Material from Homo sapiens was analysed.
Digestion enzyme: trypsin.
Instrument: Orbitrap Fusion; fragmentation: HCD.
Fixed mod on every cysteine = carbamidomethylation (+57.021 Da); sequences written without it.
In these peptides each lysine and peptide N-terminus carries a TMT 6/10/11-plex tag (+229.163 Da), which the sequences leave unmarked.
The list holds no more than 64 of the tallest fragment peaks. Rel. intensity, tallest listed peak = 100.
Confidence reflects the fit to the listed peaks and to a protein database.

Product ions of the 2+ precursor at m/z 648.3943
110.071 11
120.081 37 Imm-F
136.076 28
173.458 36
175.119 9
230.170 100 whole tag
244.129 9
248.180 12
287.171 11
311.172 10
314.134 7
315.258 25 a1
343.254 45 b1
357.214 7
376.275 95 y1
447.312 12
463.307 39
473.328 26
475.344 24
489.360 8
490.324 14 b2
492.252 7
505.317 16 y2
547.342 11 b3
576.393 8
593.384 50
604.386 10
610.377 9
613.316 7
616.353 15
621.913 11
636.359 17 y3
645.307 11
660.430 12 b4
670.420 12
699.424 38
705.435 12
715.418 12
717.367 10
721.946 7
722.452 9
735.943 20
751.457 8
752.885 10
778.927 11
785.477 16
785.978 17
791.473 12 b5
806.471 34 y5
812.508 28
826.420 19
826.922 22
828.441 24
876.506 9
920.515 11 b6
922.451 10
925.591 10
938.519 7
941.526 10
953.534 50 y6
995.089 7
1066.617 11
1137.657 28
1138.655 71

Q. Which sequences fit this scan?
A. IFGLMEK
Confidence: confident

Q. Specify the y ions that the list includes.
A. y1, y2, y3, y5 and y6.

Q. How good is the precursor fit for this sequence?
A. By calculation the m/z is 648.3935, which means an error of +1.2 ppm.

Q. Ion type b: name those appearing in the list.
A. b1, b2, b3, b4, b5 and b6.